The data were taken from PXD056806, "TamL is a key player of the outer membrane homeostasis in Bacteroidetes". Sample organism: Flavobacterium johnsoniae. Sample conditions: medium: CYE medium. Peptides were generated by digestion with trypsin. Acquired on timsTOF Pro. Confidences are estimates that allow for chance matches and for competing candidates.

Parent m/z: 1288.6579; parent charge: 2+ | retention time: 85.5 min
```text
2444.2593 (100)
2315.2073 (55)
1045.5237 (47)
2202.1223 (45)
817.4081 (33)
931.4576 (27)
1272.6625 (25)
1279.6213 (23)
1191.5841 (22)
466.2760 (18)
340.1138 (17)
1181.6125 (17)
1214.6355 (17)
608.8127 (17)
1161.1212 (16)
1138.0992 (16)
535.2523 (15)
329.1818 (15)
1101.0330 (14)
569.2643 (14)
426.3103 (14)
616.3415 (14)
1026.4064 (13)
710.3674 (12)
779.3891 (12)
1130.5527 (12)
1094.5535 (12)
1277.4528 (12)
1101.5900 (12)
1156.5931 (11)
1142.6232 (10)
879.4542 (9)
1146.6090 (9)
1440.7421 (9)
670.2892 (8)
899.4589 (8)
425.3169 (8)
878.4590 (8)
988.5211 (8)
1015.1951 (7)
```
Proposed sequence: ILVVPTDEEFEIANQVYQLLEN
Confidence: 0.90
PTMs: none | Precursor error: -1.7 ppm | Bonds covered: 7 of 21 | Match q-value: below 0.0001 | Taxon: Flavobacterium johnsoniae | Precursor neutral mass: 2575.301 Da | Residues whose order the peaks leave open: I1-V4, P5-I12, A13-Q15, Y17-L19
Peak assignments:
779.3891,y6
878.4590,y7
1191.5841,y10
425.3169,b4
2202.1223,b19
2315.2073,b20
2444.2593,b21
988.5211,y8-18